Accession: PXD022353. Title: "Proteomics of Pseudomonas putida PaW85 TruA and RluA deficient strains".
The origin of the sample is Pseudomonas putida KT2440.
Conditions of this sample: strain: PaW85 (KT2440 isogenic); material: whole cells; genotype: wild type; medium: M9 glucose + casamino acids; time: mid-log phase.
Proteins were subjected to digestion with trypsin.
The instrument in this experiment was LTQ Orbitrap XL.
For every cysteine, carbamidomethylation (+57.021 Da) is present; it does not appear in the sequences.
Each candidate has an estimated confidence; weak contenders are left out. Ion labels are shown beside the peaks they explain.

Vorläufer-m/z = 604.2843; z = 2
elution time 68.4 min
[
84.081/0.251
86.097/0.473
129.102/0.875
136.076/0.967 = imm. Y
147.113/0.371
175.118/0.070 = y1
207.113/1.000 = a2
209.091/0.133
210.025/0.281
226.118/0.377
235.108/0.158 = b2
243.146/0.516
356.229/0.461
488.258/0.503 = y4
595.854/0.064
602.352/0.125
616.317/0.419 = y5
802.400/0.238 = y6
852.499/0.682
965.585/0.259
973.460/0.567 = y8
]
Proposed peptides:
1. AYGNWQANQR 99%
Modifications: none
Calculated mass: 1206.5530 Da
Intensity explained: 45%
Bond coverage: 5 of 9
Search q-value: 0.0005
Neutral mass: 1206.554 Da
Stretches of unproven order: A1-Y2, G3-N4, A7-Q9
Probably mixed in: NKIHIVNLEK [z=2] - 147.113 = y1; 243.146 = b2; 356.229 = b3; 602.352 = y5; 852.499 = y7; 965.585 = y8